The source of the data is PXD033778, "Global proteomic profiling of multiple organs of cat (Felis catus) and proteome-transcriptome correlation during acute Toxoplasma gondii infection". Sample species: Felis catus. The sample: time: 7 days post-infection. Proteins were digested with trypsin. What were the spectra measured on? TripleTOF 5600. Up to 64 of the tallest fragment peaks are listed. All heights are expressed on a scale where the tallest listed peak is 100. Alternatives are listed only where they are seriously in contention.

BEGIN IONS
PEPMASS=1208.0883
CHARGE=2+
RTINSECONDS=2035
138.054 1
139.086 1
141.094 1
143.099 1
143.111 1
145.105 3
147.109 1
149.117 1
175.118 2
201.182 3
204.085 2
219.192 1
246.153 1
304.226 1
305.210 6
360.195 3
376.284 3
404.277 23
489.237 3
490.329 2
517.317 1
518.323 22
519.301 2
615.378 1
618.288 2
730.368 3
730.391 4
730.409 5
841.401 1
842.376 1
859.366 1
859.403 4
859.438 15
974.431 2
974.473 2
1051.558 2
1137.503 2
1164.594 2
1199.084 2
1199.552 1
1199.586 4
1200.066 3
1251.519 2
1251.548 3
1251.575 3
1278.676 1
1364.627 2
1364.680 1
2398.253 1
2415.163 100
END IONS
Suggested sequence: [iTRAQ8plex]-VNPDTGYINYDQLEENAR (firm)
Explained intensity: 80% | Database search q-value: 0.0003 | Measured neutral mass: 2414.162 Da | Residues the ladder does not order: T5-Y7, Q12-L13
Fragment ions: 175.118: y(1) | 246.153: y(2) | 360.195: y(3) | 489.237: y(4) | 618.288: y(5) | 859.438: y(7) | 974.431: y(8) | 1137.503: y(9) | 1251.548: y(10) | 1364.627: y(11) | 404.277: b(1) | 518.323: b(2) | 615.378: b(3) | 730.409: b(4) | 1164.594: b(8) | 1278.676: b(9) | 841.401: y(7)-H2O | 376.284: a(1) | 490.329: a(2) | 1199.084: precursor-H2O²⁺ | 1199.586: precursor-NH3²⁺ | 2415.163: precursor | 305.210: cleaved tag